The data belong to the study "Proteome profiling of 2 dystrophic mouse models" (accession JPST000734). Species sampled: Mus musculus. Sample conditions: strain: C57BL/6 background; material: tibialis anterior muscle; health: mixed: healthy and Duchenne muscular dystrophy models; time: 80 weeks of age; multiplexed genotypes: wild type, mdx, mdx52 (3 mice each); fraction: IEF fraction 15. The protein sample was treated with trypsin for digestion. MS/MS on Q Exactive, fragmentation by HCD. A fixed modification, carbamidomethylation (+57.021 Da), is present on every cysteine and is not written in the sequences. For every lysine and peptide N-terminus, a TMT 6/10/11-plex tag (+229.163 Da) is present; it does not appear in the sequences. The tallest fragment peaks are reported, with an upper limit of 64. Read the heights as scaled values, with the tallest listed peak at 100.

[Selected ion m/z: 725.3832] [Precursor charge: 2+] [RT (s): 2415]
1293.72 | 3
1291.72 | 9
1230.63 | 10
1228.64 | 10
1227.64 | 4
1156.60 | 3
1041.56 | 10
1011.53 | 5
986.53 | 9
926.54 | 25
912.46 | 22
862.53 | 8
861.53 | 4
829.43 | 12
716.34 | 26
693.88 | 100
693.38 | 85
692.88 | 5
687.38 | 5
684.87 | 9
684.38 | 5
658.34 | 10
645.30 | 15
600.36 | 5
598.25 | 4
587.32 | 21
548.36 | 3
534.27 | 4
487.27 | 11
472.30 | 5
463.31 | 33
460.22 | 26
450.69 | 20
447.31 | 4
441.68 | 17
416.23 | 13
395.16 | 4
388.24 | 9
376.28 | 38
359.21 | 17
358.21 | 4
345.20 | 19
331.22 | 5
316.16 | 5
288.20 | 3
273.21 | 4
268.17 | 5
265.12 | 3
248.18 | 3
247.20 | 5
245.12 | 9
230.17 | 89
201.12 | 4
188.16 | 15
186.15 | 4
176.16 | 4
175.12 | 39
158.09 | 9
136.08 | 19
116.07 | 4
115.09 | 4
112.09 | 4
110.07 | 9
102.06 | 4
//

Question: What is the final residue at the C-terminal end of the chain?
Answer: R, arginine.

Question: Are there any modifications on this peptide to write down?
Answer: Yes, namely oxidation on M7.

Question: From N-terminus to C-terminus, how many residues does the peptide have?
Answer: The peptide is 11 residues long.

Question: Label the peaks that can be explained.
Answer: 175.12 = y(1) +R, 345.20 = b(1) +D, 460.22 = b(2) +D, 645.30 = b(4) +GQ, 716.34 = b(5) +A, 829.43 = b(6) +L, 158.09 = y(1)-NH3, 245.12 = y(2)-NH3, 358.21 = y(3)-NH3, 926.54 = y(9)-CH4SO, 1041.56 = y(10)-CH4SO, 912.46 = b(7)-CH4SO, 1011.53 = b(8)-CH4SO, 693.38 = prec-CH4SO^2+, 112.09 = R-NH3 immonium, 230.17 = whole tag, 693.88 = prec-CH4SO^2+ isotope

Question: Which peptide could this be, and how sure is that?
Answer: DDGQALM[+15.9949]VLSR
Estimated probability: 99%
Alternative assignments: none

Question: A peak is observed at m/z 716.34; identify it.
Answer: The identity of the m/z 716.34 peak is b(5): the first 5 residues (DDGQA), charge 1+.

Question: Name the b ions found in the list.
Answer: b1, b2, b4, b5 and b6.